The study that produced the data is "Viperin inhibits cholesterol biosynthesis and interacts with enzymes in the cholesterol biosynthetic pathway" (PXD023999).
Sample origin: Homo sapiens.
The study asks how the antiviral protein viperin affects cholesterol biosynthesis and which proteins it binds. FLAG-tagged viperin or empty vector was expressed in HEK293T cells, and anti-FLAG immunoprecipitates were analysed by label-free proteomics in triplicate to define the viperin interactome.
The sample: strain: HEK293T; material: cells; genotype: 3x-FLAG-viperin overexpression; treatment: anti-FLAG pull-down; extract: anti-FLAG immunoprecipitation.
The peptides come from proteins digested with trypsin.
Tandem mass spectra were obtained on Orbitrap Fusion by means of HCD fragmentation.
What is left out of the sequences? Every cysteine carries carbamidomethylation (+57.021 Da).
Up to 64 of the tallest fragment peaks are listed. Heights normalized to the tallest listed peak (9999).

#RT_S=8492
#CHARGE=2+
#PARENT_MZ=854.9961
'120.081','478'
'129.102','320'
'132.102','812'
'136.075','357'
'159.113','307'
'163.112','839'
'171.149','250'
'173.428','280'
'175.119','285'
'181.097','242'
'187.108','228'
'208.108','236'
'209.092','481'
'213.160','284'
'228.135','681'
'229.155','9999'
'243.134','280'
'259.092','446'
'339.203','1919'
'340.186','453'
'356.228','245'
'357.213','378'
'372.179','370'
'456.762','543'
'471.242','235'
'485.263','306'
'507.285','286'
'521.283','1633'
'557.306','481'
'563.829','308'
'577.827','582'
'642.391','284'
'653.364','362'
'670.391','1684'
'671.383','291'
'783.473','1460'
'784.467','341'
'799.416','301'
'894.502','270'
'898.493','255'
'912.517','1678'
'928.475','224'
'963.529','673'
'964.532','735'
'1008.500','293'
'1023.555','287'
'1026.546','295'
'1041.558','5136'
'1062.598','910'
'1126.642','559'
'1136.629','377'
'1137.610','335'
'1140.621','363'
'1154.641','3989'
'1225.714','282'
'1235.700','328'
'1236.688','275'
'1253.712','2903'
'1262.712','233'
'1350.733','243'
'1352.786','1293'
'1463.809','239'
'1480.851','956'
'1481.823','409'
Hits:
* KGGISNILEELVVQPL 0.99
PTMs: none | Calculated monoisotopic mass: 1707.9771 Da | Share of listed intensity explained: 80% | Source protein: T-complex protein 1 subunit delta (CCT4, P50991) | Location: 497-512 | Specificity: one end was not made by the enzyme | Order taken from the database: K1-I4, S5-N6
Fragment assignments:
229.16: y2+
1041.56: b10+
1154.64: b11+
1253.71: b12+
339.20: b4-NH3+
670.39: b7+
912.52: b9+
521.28: b10++
783.47: b8+
1352.79: b13+
1480.85: b14+
132.10: y1+
228.14: NI internal
577.83: b11++
1126.64: a11+
456.76: b9++
557.31: b6+
340.19: y3-NH3+
259.09: EE internal
357.21: y3+
1136.63: b11-H2O+
372.18: LEE internal
653.36: b7-NH3+
1137.61: b11-NH3+
1235.70: b12-H2O+
485.26: ILEE internal
1023.56: b10-H2O+
213.16: LV internal
642.39: a7+
1225.71: a12+
243.13: LE internal
1236.69: b12-NH3+
894.50: b9-H2O+
356.23: b4+
1463.81: b14-NH3+
471.24: EELV internal